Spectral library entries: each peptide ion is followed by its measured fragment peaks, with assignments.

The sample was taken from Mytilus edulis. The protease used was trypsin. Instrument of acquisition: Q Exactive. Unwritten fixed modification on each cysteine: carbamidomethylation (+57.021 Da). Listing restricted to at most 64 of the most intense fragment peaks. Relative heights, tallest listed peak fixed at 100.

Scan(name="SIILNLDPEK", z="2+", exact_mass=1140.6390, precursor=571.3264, data=[(84.08, 7, "K-NH3 immonium"), (86.10, 79, "L/I immonium"), (87.06, 6, "N immonium"), (92.11, 1), (110.07, 3), (120.08, 8), (128.11, 5), (129.10, 8, "y1-H2O"), (130.09, 5, "y1-NH3"), (133.04, 3), (136.07, 6), (143.12, 2), (147.11, 12, "y1"), (173.13, 100, "a2"), (175.12, 2), (178.09, 1), (183.11, 1, "b2-H2O"), (189.10, 1), (199.11, 4, "int. PE-CO"), (199.18, 17, "int. II-CO"), (200.14, 2, "int. LN-CO"), (201.12, 47, "b2"), (223.11, 8), (227.10, 13, "int. PE"), (227.17, 8, "int. II"), (228.13, 12, "int. LN"), (233.16, 3), (234.14, 1), (240.13, 1), (245.11, 1), (251.10, 3), (255.14, 5), (258.14, 4, "y2-H2O"), (263.08, 2), (269.18, 3), (276.15, 5, "y2"), (280.11, 15), (296.20, 1, "b3-H2O"), (308.10, 8), (314.13, 1), (314.21, 12, "b3"), (337.19, 1), (341.22, 6, "int. ILN"), (342.13, 1, "int. DPE"), (343.16, 5, "int. NLD"), (355.20, 6, "y3-H2O"), (373.21, 79, "y3"), (421.19, 3), (456.24, 4, "int. LNLD"), (488.23, 13, "y4"), (492.26, 11), (569.33, 2), (601.32, 8, "y5"), (607.28, 4), (686.40, 3), (698.33, 4, "y6-NH3"), (715.36, 30, "y6"), (720.36, 7), (811.41, 1, "y7-NH3"), (828.44, 38, "y7"), (833.45, 9), (863.41, 1), (941.52, 24, "y8"), (1145.64, 1)])
Confidence in the match: firm

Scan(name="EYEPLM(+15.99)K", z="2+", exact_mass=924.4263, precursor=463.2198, data=[(70.06, 1), (70.07, 15, "P immonium"), (84.04, 33, "E-H2O immonium"), (84.08, 9, "K-NH3 immonium"), (86.10, 11, "L/I immonium"), (102.05, 75, "a1"), (107.05, 3), (129.10, 12, "y1-H2O"), (130.05, 1), (130.09, 6, "y1-NH3"), (136.08, 53, "Y immonium"), (147.11, 10, "y1"), (153.07, 4), (166.05, 1), (180.10, 4), (181.10, 2), (183.15, 9, "int. PL-CO"), (185.09, 1), (202.09, 10), (209.09, 2, "int. EP-H2O"), (211.14, 12, "int. PL"), (212.14, 6), (215.14, 2), (220.10, 4), (220.65, 3, "y4-CH4SO 2+"), (227.10, 4, "int. EP"), (230.15, 17, "y2-CH4SO"), (247.11, 100), (252.65, 9, "y4 2+"), (261.13, 3, "int. LM(+15.99)"), (265.12, 38, "a2"), (275.10, 14, "b2-H2O"), (276.11, 1), (276.14, 5, "y2-H2O"), (276.16, 6), (293.11, 4, "b2"), (294.15, 39, "y2"), (294.18, 11), (312.19, 3), (322.18, 1), (343.23, 6, "y3-CH4SO"), (357.20, 1), (358.18, 16, "int. PLM(+15.99)"), (376.19, 4), (377.22, 1), (407.23, 15, "y3"), (417.21, 1), (440.29, 50, "y4-CH4SO"), (469.21, 1), (486.27, 2, "y4-H2O"), (504.28, 57, "y4"), (551.32, 20), (569.33, 4, "y5-CH4SO"), (615.31, 16, "y5-H2O"), (633.33, 6, "y5")])
Confidence in the match: firm

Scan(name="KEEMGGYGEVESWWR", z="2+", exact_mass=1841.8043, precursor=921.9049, data=[(127.14, 4), (129.10, 47), (130.09, 6), (136.08, 12, "Y immonium"), (146.42, 4), (147.11, 11), (157.48, 4), (159.09, 13, "W immonium"), (167.08, 7), (175.12, 29, "y1"), (183.15, 5), (197.13, 6), (199.07, 6), (200.14, 7), (226.12, 8), (228.13, 6), (229.12, 7, "int. EV"), (240.13, 11, "b2-H2O"), (258.14, 8, "b2"), (268.16, 7), (347.13, 7), (369.18, 12, "b3-H2O"), (442.23, 11), (555.28, 8), (634.31, 15, "y4"), (740.34, 8), (763.35, 13, "y5"), (767.35, 7), (800.42, 8), (862.41, 14, "y6"), (913.41, 10), (967.49, 9), (1035.94, 8), (1048.48, 60, "y8"), (1049.49, 14), (1146.60, 12), (1211.55, 31, "y9"), (1268.56, 40, "y10"), (1325.59, 100, "y11"), (1389.70, 11), (1456.62, 61, "y12"), (1585.66, 40, "y13"), (1714.71, 35, "y14")])
Confidence in the match: firm

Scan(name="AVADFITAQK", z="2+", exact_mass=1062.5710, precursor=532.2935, data=[(74.06, 6, "T immonium"), (84.04, 13, "Q-NH3 immonium"), (84.08, 34, "K-NH3 immonium"), (86.10, 96, "L/I immonium"), (88.04, 7, "D immonium"), (101.07, 9, "Q immonium"), (102.06, 5), (104.05, 7), (110.07, 30), (120.08, 51, "F immonium"), (127.09, 3), (129.10, 35, "y1-H2O"), (130.07, 3), (130.09, 15, "y1-NH3"), (136.08, 45), (141.07, 3), (143.12, 100, "a2"), (147.11, 22, "y1"), (158.09, 3), (159.09, 12), (169.13, 4), (170.06, 8), (171.11, 40, "b2"), (173.09, 3, "int. TA"), (175.12, 11), (183.11, 2), (185.17, 6), (187.14, 3, "int. IT-CO"), (197.09, 3), (197.13, 8, "int. IT-H2O"), (200.10, 3, "int. AQ"), (213.09, 3), (214.12, 8), (215.14, 9, "int. IT"), (231.10, 2), (235.14, 9), (240.13, 7), (242.15, 6, "b3"), (257.16, 5, "y2-H2O"), (258.14, 12, "y2-NH3"), (261.16, 3, "int. FI"), (267.11, 3), (275.17, 7, "y2"), (334.14, 9, "int. ADF"), (344.20, 3), (346.21, 10, "y3"), (447.26, 21, "y4"), (466.24, 2), (488.22, 3), (560.34, 10, "y5"), (601.30, 2), (604.37, 3), (605.37, 3), (668.30, 7), (684.41, 6), (685.41, 8), (686.40, 3), (707.41, 13, "y6"), (741.32, 3), (781.38, 3), (820.37, 3), (822.43, 13, "y7"), (878.43, 7), (893.47, 32, "y8")])
Confidence in the match: firm

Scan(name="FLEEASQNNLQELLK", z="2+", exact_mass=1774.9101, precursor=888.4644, data=[(129.10, 18, "y1-H2O"), (130.09, 12, "y1-NH3"), (136.08, 18), (147.11, 24, "y1"), (169.10, 10), (175.12, 11), (185.13, 11), (186.12, 30), (201.09, 11, "int. EA"), (214.12, 21), (215.14, 12, "int. LE-CO"), (231.10, 15, "int. EE-CO"), (233.16, 100, "a2"), (241.08, 23, "int. EE-H2O"), (243.13, 23, "int. LE"), (258.11, 12, "int. QE"), (259.09, 26, "int. EE"), (260.20, 18, "y2"), (261.16, 46, "b2"), (312.12, 14, "int. EEA-H2O"), (330.13, 21, "int. EEA"), (361.19, 16), (371.19, 14, "int. LQE"), (373.28, 14, "y3"), (390.20, 20, "b3"), (404.25, 16), (501.20, 23), (502.32, 27, "y4"), (517.33, 12), (519.25, 13, "b4"), (538.35, 11), (572.28, 11), (600.28, 32), (613.36, 10, "y5-NH3"), (630.39, 22, "y5"), (667.39, 11), (743.47, 15, "y6"), (745.44, 11), (823.48, 31), (824.49, 22), (857.51, 14, "y7"), (922.56, 23), (923.55, 13), (971.56, 26, "y8"), (1026.49, 10), (1051.58, 13), (1052.57, 12), (1079.55, 13), (1082.58, 11, "y9-NH3"), (1099.61, 12, "y9"), (1169.62, 11, "y10-NH3"), (1170.61, 11), (1180.63, 16), (1186.64, 51, "y10"), (1216.63, 15), (1251.67, 12), (1257.68, 32, "y11"), (1370.70, 13), (1386.73, 18, "y12"), (1387.73, 19, "y12 13C"), (1415.74, 12), (1515.77, 20, "y13"), (1516.78, 23, "y13 13C"), (1517.75, 11)])
Confidence in the match: firm

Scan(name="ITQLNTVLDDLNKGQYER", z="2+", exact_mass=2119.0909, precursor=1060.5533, data=[(150.84, 4), (151.96, 4), (173.16, 5), (175.12, 15, "y1"), (197.13, 7, "b2-H2O"), (230.11, 12, "int. TQ"), (311.14, 8), (325.19, 44, "b3-H2O"), (343.20, 16, "b3"), (644.28, 8), (652.31, 45, "y5"), (780.40, 16, "y6"), (808.41, 28), (865.38, 9), (894.43, 26, "y7"), (907.92, 9), (995.50, 12, "y17-NH3 2+"), (1007.53, 54, "y8"), (1052.53, 10), (1106.56, 9), (1122.56, 45, "y9"), (1143.73, 10), (1237.57, 46, "y10"), (1238.58, 49, "y10 13C"), (1350.66, 100, "y11"), (1449.73, 43, "y12"), (1450.72, 60), (1550.79, 16, "y13"), (1551.80, 35), (1664.83, 43, "y14"), (1665.83, 53, "y14 13C"), (1778.91, 38), (1787.24, 11)])
Confidence in the match: firm